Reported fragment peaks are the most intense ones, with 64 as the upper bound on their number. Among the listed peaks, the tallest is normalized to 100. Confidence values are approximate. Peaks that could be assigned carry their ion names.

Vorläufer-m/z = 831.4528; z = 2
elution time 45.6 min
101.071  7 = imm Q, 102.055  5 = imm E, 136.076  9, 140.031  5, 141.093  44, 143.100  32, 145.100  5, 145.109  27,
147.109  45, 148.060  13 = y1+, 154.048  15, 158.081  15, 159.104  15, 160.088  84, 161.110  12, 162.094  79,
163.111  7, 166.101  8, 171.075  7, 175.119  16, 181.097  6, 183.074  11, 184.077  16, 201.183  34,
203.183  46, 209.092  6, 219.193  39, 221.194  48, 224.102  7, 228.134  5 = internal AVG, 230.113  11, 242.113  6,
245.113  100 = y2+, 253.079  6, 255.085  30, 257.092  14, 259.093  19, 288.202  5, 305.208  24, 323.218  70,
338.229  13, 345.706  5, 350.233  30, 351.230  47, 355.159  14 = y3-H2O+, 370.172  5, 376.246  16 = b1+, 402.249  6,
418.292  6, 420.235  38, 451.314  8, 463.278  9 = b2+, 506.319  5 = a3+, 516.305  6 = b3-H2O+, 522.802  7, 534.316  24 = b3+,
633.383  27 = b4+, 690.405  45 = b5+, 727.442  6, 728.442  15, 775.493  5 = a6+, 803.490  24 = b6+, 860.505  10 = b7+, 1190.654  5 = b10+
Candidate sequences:
  (itraq8)-ASAVGIGTTQVQPE (near certain, 99%)
Precursor mass error: -1.7 ppm; Matched intensity: 24%; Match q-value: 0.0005; Protein match: MICOS complex subunit MIC60 (IMMT, Q16891); Position in protein: 745-758; Neutral mass: 1660.891 Da; Cleavage: one end was not made by the enzyme

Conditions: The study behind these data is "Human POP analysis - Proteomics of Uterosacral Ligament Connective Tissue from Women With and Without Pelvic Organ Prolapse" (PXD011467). Sample origin: Homo sapiens. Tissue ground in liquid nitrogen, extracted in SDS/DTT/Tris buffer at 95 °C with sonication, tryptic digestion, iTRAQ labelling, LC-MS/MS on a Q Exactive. Recorded for this sample: material: uterosacral ligament connective tissue. The proteins had been digested by trypsin. These spectra were measured on Q Exactive.